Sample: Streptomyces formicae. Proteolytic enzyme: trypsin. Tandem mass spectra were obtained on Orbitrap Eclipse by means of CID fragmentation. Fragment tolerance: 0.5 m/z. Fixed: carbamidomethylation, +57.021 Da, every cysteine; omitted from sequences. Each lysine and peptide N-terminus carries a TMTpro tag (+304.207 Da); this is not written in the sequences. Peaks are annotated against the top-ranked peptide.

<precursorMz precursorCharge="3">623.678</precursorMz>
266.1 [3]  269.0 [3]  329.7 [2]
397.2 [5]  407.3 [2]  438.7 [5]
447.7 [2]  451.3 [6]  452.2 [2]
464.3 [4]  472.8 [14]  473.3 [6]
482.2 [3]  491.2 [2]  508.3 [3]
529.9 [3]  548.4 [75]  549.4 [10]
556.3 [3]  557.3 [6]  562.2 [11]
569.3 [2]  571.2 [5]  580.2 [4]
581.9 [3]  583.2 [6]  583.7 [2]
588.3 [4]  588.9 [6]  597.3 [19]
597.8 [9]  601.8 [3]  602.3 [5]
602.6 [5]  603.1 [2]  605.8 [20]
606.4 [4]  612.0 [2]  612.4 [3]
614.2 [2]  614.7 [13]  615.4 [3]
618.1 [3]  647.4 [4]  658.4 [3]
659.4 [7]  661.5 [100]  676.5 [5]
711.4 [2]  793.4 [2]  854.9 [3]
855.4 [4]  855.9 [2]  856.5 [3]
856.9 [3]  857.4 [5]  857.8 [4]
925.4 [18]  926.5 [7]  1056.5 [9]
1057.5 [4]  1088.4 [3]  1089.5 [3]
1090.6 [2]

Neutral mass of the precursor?
1868.012 Da, found by subtracting 1.00728 from the m/z and multiplying the difference by 3.

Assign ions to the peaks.
451.3 = y1 +K | 548.4 = y2 +P | 472.8 = y5++ +MHQ | 612.4 = b3 +GSY | 711.4 = b4 +V | 925.4 = b6 +VD | 1056.5 = b7 +M | 597.3 = b8++ +H | 661.5 = b9++ +Q | 452.2 = y1 isotope | 549.4 = y2 isotope | 926.5 = b6 isotope | 1057.5 = b7 isotope

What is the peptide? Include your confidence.
GSYVVDMHQPK
Match confidence: 0.99

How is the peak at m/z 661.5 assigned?
For m/z 661.5, the assignment is b9++: the first 9 residues (GSYVVDMHQ), charge 2+.